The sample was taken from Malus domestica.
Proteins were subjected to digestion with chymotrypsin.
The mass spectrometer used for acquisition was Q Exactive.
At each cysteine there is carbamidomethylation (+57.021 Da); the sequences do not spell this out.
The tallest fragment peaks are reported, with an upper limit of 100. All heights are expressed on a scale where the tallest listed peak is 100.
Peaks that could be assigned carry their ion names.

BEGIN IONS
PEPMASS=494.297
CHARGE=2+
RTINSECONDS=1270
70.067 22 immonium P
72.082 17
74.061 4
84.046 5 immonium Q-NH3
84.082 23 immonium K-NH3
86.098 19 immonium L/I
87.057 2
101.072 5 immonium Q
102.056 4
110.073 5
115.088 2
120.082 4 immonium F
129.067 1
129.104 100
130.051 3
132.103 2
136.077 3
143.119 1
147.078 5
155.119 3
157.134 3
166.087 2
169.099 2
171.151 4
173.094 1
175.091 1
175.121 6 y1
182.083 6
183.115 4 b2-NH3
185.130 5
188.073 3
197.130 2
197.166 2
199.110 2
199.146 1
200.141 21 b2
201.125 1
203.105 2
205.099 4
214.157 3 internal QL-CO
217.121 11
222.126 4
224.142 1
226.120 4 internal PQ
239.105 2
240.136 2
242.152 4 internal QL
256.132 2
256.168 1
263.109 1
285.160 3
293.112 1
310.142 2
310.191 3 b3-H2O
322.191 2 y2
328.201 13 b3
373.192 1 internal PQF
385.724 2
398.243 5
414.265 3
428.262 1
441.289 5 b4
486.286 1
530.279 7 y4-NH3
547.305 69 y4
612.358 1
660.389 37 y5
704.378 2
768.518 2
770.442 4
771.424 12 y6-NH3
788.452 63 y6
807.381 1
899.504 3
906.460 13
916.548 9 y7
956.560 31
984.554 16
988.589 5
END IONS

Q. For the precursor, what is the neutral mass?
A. The neutral mass is 986.579 Da, from (m/z − 1.00728) × 2.

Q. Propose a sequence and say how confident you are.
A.
- AKQLPQFR (0.99)

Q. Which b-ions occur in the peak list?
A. b2, b3 and b4.